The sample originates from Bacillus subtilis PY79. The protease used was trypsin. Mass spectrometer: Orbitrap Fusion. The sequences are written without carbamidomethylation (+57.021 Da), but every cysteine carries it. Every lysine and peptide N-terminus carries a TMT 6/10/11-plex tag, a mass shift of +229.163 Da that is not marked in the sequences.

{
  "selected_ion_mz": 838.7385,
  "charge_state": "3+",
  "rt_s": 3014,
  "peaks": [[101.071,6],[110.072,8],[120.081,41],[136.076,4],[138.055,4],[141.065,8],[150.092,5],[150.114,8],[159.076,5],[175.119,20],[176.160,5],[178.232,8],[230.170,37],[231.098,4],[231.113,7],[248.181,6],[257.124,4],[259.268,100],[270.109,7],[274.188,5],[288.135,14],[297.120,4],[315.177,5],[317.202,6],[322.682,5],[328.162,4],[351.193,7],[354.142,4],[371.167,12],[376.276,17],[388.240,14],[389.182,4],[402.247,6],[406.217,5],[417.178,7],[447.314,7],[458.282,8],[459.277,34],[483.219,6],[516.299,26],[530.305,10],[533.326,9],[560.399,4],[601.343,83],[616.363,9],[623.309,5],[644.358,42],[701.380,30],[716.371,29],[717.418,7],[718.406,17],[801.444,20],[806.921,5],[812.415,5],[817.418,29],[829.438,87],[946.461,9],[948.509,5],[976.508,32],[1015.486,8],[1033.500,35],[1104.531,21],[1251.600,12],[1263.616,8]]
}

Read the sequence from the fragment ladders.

Precursor: m/z 838.7385; charge: 3+; neutral mass: 2513.194 Da.

y ladder from the C-terminus, baseline water + proton = 19.018:
y1 175.119: +156.101 = R
y2 274.188: +99.069 = V
y3 402.247: +128.059 = Q
y4 530.305: +128.058 = Q
y5 601.343: +71.038 = A
y6 716.371: +115.028 = D
y7 817.418: +101.047 = T
y8 946.461: +129.043 = E
y9 1033.500: +87.039 = S
y10 1104.531: +71.031 = A
y11 1251.600: +147.069 = F
Between the last y ion and the whole peptide (MH+): 1262.60 = a gap, not read here

From a start of one proton (1.007), the b ions read from the N-terminal end:
b1 317.202: +316.195 = S with the terminal +229.16
b2 388.240: +71.038 = A
b3 459.277: +71.037 = A
b4 516.299: +57.022 = G
b5 644.358: +128.059 = Q
b6 701.380: +57.022 = G
b7 829.438: +128.058 = Q
b8 976.508: +147.070 = F
b? 1263.616: +287.108 = perhaps T + W (order unknown)

Result: SAAGQGQF[287.108 Da]FASETDAQQVR, incomplete where a mass is shown.

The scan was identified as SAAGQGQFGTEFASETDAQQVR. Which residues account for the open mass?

Gap 287.108 -> GTE (287.112)
Total: 2513.199 Da calculated, 2513.194 Da from the precursor.

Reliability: very high, 99%
Assignments: 829.438 is b7, 601.343 is y5, 644.358 is b5, 120.081 is imm(F), 230.170 is tag ion, 1033.500 is y9, 459.277 is b3, 976.508 is b8, 701.380 is b6, 817.418 is y7, 716.371 is y6, 516.299 is b4, 1104.531 is y10, 801.444 is a7, 175.119 is y1, 388.240 is b2, 371.167 is internal-GQGQ, 1251.600 is y11, 530.305 is y4, 946.461 is y8, 616.363 is a5, 1015.486 is y9-H2O, 1263.616 is b11, 141.065 is internal-GT-H2O, 101.071 is imm(Q), 402.247 is y3, 317.202 is b1, 274.188 is y2, 159.076 is internal-GT, 948.509 is a8, 812.415 is b7-NH3, 328.162 is internal-AQQ, 231.098 is internal-TE, 257.124 is internal-QQ